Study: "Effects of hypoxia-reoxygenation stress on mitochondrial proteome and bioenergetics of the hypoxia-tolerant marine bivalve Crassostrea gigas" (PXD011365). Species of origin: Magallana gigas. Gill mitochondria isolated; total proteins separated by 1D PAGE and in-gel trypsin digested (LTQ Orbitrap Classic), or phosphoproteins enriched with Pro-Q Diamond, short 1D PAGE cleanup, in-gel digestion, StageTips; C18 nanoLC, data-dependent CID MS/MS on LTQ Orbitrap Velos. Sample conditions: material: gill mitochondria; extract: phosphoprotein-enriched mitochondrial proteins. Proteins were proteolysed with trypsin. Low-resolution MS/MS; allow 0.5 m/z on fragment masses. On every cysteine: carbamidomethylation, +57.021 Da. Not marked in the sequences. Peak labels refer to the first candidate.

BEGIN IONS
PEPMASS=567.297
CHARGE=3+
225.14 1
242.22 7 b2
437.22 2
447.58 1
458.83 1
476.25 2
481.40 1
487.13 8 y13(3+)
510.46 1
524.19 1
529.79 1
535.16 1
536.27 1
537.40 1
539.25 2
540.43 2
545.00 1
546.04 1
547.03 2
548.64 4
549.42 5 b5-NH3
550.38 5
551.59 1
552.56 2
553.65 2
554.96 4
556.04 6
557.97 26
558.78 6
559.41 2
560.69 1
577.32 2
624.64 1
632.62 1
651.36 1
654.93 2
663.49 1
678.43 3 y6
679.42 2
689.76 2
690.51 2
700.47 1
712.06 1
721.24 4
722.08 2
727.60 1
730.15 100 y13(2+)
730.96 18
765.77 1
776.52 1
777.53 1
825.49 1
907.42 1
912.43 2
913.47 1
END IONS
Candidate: IQPINVDKNGAIDM(ox)R (confidence 0.99)
Formula: C71H122N22O24S; Monoisotopic mass: 1698.8723 Da; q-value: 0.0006